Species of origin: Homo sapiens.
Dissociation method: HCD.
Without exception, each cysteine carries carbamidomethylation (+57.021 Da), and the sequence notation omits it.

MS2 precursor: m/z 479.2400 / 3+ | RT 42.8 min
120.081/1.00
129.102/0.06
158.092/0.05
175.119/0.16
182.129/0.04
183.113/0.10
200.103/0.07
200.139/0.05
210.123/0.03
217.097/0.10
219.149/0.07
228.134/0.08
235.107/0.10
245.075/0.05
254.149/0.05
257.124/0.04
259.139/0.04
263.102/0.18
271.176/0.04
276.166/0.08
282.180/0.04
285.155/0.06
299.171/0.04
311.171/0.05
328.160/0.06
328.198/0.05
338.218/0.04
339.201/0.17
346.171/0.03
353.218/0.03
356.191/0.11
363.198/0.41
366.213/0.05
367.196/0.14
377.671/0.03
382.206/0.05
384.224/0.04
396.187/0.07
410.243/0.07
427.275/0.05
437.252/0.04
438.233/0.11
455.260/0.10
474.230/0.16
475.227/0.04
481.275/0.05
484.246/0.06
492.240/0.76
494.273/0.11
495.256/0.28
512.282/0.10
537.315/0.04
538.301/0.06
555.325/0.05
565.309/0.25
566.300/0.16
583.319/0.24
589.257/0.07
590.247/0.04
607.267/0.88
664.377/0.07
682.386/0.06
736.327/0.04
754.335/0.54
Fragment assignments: imm F at 120.081, y5 at 607.267, y4 at 492.240, y6 at 754.335, y3 at 363.198, b6-NH3 at 495.256, b7-H2O at 565.309, b7 at 583.319, internal FD at 263.102, y1 at 175.119, y4-H2O at 474.230, b4-NH3 at 367.196, b5-NH3 at 438.233, b6-H2O at 494.273, internal FD-CO at 235.107, b6 at 512.282, b5 at 455.260, y2 at 276.166, b2 at 228.134, b8-H2O at 664.377, y5-H2O at 589.257, internal AGA at 200.103, b8 at 682.386, b3 at 285.155, internal DE at 245.075, a7 at 555.325, y1-NH3 at 158.092, b4-H2O at 366.213, a2 at 200.139, y5-NH3 at 590.247, b4 at 384.224, y6-H2O at 736.327, y2-NH3 at 259.139, b5-H2O at 437.252, internal VAGA at 299.171, y6++ at 377.671, b2-H2O at 210.123, y3-NH3 at 346.171
Suggested sequence: QVGVAGAVFDESTR [probable]
Formula: C61H98N18O22 | Intensity explained: 80% | Neutral mass: 1434.698 Da